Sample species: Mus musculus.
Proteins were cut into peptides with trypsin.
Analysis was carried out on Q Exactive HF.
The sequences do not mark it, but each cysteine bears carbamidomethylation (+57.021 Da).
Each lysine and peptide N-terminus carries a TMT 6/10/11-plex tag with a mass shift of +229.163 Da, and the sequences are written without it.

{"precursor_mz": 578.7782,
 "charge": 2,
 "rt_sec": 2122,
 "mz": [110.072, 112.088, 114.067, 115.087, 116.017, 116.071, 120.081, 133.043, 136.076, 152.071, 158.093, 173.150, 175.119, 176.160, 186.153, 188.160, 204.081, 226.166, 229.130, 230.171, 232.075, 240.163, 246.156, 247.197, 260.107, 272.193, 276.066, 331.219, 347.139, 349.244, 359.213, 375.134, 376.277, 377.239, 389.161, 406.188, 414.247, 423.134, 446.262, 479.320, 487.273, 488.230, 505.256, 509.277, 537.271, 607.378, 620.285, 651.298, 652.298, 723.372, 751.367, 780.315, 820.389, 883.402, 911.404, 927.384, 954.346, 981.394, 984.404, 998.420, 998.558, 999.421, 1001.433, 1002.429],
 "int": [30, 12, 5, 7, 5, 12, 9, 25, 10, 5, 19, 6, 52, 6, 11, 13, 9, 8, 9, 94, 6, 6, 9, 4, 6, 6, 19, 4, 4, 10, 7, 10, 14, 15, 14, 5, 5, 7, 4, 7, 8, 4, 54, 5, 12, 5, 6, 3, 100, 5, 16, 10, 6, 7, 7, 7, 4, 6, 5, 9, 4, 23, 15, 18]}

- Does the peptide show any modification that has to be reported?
  No modifications to list.

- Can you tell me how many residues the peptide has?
  The peptide is 7 residues long.

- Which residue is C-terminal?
  Arginine, written R.

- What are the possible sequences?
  {"FCDVCAR": 0.99}

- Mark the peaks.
  112.088 imm R-NH3
120.081 imm F
133.043 imm C(cam)
158.093 y1-NH3
175.119 y1
204.081 int(CA-CO)
229.130 y2-NH3
230.171 tag ion
232.075 int(CA)
246.156 y2
260.107 int(VC)
276.066 int(CD)
349.244 a1
375.134 int(CDV)
377.239 b1
389.161 y3-NH3
406.188 y3
488.230 y4-NH3
505.256 y4
509.277 a2
537.271 b2
620.285 y5
652.298 b3
723.372 a4
751.367 b4
780.315 y6
883.402 a5
911.404 b5

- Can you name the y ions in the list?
  y1, y2, y3, y4, y5 and y6.

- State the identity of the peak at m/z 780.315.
  At m/z 780.315 the ion is y6, which denotes the last 6 residues (CDVCAR), charge 1+.

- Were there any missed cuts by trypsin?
  There are none.

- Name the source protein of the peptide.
  SH3 and cysteine-rich domain-containing protein 3 (Stac3, Q8BZ71), residues 101 to 107.